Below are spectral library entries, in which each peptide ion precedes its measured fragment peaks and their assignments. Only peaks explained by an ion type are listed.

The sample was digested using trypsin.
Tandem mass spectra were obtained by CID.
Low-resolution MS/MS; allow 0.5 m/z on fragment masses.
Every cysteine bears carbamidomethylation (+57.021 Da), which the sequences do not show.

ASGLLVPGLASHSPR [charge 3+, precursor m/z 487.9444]
<pre>
[158.9,318] b2
[198.1,320] b3-H2O
[301.1,1020] a4
[329.2,1281] b4
[424.2,305] b5-H2O
[425.2,117] b5-H2O iso1
[431.7,2532] b10-H2O 2+ or b10-NH3 2+
[442.2,1103] b5
[443.2,178] b5 iso1
[461.3,2268] y9 2+
[482.1,2673] parent-H2O 3+
[510.9,4587] y10 2+
[541.3,464] b6
[567.4,10000] y11 2+
[652.5,6562] y13 2+
[696.4,349] y14 2+
</pre>
Posterior probability: 0.99

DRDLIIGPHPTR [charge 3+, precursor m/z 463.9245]
<pre>
[373.2,967] y3
[374.2,276] y3 iso1
[425.7,2659] y11 3+
[446.0,10000] y8 2+
[510.2,407] y4
[607.2,559] y5
[613.4,873] b5
[664.3,626] y6
[726.4,373] b6
[783.5,593] b7
</pre>
Posterior probability: 0.99

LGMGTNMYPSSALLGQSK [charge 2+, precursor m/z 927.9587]
<pre>
[419.2,854] y4
[532.3,400] y5
[557.2,551] b6-NH3
[645.4,392] y6
[687.3,673] b7-H2O
[688.3,931] b7-NH3
[803.6,289] y8
[850.3,2482] b8-H2O
[868.3,1760] b8
[890.6,551] y9
[919.2,1055] parent-H2O 2+
[969.5,357] y10-H2O
[987.5,10000] y10
[988.5,2620] y10 iso1
[1150.6,3140] y11
[1151.5,1455] y11 iso1
[1281.6,770] y12
[1282.6,518] y12 iso1
[1323.7,264] b13
[1395.6,739] y13
[1436.6,552] b14
</pre>
Posterior probability: 0.99